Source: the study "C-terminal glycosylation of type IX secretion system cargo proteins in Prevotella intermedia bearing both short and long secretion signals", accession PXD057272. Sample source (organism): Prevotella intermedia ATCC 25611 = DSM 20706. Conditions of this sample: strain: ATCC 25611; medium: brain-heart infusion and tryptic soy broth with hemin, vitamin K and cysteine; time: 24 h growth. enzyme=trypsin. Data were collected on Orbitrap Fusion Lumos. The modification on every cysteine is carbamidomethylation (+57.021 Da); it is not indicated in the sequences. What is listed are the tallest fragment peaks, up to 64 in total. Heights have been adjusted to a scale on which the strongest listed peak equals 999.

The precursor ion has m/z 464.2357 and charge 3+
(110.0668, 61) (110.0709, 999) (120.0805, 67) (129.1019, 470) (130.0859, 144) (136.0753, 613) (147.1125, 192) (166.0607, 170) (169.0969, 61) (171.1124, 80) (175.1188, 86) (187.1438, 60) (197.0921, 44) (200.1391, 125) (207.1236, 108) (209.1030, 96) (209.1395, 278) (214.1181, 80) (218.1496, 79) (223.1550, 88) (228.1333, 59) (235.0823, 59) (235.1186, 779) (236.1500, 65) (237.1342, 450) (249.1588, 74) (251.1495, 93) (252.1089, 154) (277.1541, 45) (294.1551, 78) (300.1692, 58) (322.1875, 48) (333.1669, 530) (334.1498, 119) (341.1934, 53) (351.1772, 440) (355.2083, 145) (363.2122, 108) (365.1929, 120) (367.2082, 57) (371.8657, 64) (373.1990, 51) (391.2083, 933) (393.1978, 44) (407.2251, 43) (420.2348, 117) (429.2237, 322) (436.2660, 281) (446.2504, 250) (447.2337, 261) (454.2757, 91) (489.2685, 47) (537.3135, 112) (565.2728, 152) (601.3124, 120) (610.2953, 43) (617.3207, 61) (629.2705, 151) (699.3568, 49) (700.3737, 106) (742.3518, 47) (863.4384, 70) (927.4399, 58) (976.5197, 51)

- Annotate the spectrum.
  147.1125 -> y1 | 218.1496 -> y2 | 355.2083 -> y3 | 454.2757 -> y4 | 601.3124 -> y5 | 927.4399 -> y7 | 393.1978 -> y9+++ | 214.1181 -> b2 | 351.1772 -> b3 | 129.1019 -> y1-H2O | 130.0859 -> y1-NH3 | 200.1391 -> y2-H2O | 436.2660 -> y4-H2O | 537.3135 -> y5-CH4SO | 700.3737 -> y6-CH4SO | 863.4384 -> y7-CH4SO | 976.5197 -> y8-CH4SO | 197.0921 -> b2-NH3 | 333.1669 -> b3-H2O | 334.1498 -> b3-NH3 | 446.2504 -> b4-H2O | 447.2337 -> b4-NH3 | 610.2953 -> b5-NH3 | 365.1929 -> NHI internal | 110.0709 -> H immonium | 136.0753 -> Y immonium

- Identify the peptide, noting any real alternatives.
  VNHIYYM[Oxidation]VHAK, probability 99%